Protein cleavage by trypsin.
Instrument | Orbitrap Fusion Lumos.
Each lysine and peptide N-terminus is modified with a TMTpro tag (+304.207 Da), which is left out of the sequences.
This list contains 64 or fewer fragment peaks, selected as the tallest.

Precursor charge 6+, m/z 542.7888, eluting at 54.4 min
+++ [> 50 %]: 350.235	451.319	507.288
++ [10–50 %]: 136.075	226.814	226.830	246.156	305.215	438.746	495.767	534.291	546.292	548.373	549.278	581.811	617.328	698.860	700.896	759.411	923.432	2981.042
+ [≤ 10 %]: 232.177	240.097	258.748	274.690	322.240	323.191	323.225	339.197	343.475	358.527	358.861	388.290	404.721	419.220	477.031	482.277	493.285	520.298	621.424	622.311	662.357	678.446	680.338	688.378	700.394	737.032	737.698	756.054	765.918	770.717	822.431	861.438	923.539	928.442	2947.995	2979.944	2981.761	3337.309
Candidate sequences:
* RTDAQNTAAYIGNGDRAETYTGGLK (confident, 99%)
Modifications: only the fixed ones
Bonds covered: 13 of 24
Fragment ions: {"immonium Y": 136.08, "whole tag": 305.22, "b3(2+)": 339.20, "b5(2+)": 438.75, "y1": 451.32, "b6(2+)": 495.77, "b7(2+)": 546.29, "b8(2+)": 581.81, "b9(2+)": 617.33, "y3": 621.42, "y4": 678.45, "b10(2+)": 698.86, "y10(2+)": 700.39, "y10(2+)+i": 700.90, "b18(3+)": 737.03, "b19(3+)": 770.72}